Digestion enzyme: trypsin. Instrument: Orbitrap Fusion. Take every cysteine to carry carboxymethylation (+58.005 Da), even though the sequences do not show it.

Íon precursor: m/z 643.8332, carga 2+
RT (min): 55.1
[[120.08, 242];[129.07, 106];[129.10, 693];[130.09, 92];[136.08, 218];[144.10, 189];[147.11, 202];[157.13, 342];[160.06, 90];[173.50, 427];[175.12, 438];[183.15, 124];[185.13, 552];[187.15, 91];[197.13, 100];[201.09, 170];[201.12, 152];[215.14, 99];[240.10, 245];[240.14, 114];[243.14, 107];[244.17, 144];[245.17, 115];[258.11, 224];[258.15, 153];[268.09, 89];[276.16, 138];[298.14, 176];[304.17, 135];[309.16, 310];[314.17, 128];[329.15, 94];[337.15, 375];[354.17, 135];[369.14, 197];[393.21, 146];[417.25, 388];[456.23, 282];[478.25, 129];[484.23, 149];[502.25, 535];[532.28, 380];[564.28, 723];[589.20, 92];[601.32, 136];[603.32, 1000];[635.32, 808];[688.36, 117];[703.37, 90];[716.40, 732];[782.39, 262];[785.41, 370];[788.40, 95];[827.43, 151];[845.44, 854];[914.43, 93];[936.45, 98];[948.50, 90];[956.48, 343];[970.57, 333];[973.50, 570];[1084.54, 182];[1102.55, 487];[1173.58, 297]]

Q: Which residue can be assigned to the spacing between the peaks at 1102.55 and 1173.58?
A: Gap: 71.03 | Match: alanine (A) | Residue mass: 71.04

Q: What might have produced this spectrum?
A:
  IAEQELADLER (confidence 99%)

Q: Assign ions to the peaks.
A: 175.12 (y1), 304.17 (y2), 417.25 (y3), 532.28 (y4), 603.32 (y5), 716.40 (y6), 845.44 (y7), 973.50 (y8), 1102.55 (y9), 1173.58 (y10), 185.13 (b2), 314.17 (b3), 827.43 (y7-H2O), 956.48 (y8-NH3), 478.25 (y8-H2O²⁺), 1084.54 (y9-H2O), 157.13 (a2), 635.32 (parent-NH3²⁺), 201.09 (int. AE), 215.14 (int. EL-CO), 240.10 (int. EQ-H2O), 243.14 (int. EL), 258.11 (int. EQ), 329.15 (int. AEQ)

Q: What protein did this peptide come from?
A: Epithelial-stromal interaction protein 1 (Epsti1, Q8VDI1), residues 80 to 90.